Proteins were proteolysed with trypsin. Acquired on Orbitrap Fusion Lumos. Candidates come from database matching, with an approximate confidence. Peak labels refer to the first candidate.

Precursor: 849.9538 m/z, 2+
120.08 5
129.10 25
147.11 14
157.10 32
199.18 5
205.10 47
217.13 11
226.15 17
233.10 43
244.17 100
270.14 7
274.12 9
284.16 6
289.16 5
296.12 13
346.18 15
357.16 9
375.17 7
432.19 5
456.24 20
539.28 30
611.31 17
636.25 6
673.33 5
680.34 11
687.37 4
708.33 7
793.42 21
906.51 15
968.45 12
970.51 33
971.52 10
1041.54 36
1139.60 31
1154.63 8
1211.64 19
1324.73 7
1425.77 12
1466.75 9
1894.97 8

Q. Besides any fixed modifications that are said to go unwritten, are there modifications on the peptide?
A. Yes. Modification entry: carbamidomethylation on C2.

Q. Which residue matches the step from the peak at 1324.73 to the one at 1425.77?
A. The residue matching the gap of 101.04 is threonine (T), residue mass 101.05.

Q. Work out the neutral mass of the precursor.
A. The m/z less the proton mass (1.00728), all multiplied by 2, is 1697.893 Da.

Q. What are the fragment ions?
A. 289.16 [y2], 687.37 [y6], 970.51 [y8], 1041.54 [y9], 1154.63 [y10], 1211.64 [y11], 1324.73 [y12], 1425.77 [y13], 274.12 [b2], 375.17 [b3], 357.16 [b3-H2O], 456.24 [internal VIEN]

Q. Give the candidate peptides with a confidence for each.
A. IC[Carbamidomethyl]TIGIAPWGVIENR (confidence 99%)

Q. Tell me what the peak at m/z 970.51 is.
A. m/z 970.51 corresponds to y8, i.e. the last 8 residues (PWGVIENR), charge 1+.